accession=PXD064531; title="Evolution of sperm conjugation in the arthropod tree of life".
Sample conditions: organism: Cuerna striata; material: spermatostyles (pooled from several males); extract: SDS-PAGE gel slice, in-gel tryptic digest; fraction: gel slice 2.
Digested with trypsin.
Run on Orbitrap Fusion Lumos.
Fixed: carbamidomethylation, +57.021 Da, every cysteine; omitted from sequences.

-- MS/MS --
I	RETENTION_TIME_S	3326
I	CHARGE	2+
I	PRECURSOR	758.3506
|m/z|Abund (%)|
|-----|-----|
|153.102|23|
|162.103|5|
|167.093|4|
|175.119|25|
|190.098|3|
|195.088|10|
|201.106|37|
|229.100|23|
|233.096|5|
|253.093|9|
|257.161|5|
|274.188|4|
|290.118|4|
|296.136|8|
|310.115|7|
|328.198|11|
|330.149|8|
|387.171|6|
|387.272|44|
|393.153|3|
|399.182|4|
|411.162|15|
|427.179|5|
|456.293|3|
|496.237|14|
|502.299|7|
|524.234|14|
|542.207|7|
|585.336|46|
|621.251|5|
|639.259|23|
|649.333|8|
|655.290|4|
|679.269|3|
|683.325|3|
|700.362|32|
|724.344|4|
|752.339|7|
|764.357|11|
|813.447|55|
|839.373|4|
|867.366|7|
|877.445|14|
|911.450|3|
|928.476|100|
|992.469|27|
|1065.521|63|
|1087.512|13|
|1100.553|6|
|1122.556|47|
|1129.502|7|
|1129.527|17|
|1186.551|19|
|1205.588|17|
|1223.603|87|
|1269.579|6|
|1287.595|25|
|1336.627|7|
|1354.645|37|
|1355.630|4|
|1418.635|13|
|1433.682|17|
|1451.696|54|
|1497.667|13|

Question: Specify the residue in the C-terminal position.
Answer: Arginine (R).

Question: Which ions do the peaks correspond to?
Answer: 175.119: y1 +R, 274.188: y2 +V, 387.272: y3 +L, 502.299: y4 +D, 649.333: y5 +M[Oxidation], 764.357: y6 +D, 877.445: y7 +I, 992.469: y8 +D, 1129.527: y9 +H, 1186.551: y10 +G, 1287.595: y11 +T, 1418.635: y12 +M, 229.100: b2 +PM, 330.149: b3 +T, 387.171: b4 +G, 524.234: b5 +H, 639.259: b6 +D, 752.339: b7 +I, 867.366: b8 +D, 257.161: y2-NH3, 585.336: y5-CH4SO, 700.362: y6-CH4SO, 813.447: y7-CH4SO, 928.476: y8-CH4SO, 1122.556: y10-CH4SO, 1223.603: y11-CH4SO, 1269.579: y11-H2O, 1354.645: y12-CH4SO, 621.251: b6-H2O, 201.106: a2, 496.237: a5, 724.344: a7, 839.373: a8, 290.118: internal-MTG, 296.136: internal-TGH, 310.115: internal-GHD, 411.162: internal-TGHD, 427.179: internal-MTGH

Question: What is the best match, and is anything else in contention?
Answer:
1. PMTGHDIDM[Oxidation]DLVR (prob. 99%)

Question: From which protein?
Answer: Uncharacterized protein (g.35895, A0A1B6EMD9, Cuerna arida), residues 381 to 393 (not unique: other genes encoding it, 4).